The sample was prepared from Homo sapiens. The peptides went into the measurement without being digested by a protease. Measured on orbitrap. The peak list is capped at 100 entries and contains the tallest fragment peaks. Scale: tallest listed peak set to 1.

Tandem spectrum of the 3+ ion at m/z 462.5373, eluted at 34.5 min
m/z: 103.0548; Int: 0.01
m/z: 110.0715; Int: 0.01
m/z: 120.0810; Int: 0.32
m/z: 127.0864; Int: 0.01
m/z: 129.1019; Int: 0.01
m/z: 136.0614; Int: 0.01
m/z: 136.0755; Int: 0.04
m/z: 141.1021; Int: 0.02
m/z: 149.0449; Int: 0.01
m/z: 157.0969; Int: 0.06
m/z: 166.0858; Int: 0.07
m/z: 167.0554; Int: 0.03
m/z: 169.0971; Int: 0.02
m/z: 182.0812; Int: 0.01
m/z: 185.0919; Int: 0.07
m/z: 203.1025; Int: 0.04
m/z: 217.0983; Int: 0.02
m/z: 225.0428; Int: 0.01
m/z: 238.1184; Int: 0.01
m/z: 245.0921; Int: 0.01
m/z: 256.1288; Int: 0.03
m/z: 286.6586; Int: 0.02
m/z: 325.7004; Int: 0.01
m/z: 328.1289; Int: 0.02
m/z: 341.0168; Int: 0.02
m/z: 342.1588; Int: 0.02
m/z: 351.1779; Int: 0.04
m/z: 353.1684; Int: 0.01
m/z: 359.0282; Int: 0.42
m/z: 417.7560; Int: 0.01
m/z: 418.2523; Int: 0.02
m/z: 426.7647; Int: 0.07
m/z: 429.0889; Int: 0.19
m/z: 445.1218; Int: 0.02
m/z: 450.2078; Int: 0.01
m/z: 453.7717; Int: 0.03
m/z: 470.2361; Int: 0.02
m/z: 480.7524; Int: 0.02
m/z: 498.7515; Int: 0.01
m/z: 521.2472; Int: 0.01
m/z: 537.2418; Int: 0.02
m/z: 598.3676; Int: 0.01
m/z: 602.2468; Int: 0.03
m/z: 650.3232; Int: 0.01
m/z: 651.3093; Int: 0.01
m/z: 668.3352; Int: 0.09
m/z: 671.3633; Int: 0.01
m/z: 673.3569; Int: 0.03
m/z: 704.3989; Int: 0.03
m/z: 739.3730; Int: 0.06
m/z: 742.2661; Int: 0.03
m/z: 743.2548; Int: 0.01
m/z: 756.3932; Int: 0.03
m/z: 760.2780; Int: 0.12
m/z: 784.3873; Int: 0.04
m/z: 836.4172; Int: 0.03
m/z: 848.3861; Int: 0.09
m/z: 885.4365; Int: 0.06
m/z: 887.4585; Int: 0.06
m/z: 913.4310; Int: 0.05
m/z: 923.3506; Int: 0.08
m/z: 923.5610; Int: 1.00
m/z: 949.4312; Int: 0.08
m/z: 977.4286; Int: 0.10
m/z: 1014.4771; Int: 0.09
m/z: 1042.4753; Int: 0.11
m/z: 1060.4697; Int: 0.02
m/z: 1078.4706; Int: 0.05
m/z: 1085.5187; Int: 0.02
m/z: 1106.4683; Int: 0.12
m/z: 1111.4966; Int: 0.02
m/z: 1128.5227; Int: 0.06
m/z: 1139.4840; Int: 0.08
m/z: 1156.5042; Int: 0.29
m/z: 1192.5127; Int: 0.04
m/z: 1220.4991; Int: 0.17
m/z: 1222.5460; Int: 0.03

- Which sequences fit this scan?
  RQMREM(ox)EENF [high]; or RQM(ox)REMEENF [very low]
These differ only in where the modification sits.

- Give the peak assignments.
  - F immonium, 120.0810
- y1, 166.0858
- b4(2+), 286.6586
- b5(2+), 351.1779
- b9-NH3(2+), 602.2468
- b6-CH4SO, 784.3873
- b6, 848.3861
- b7-CH4SO, 913.4310
- a7, 949.4312
- b7, 977.4286
- b8-CH4SO, 1042.4753
- a8, 1078.4706
- b8, 1106.4683
- a9, 1192.5127
- b9, 1220.4991
Probable second peptide in the scan: SPAPTHNSL (2+), giving b2 185.0919, b3 256.1288, y4 470.2361, y6 668.3352, y7 739.3730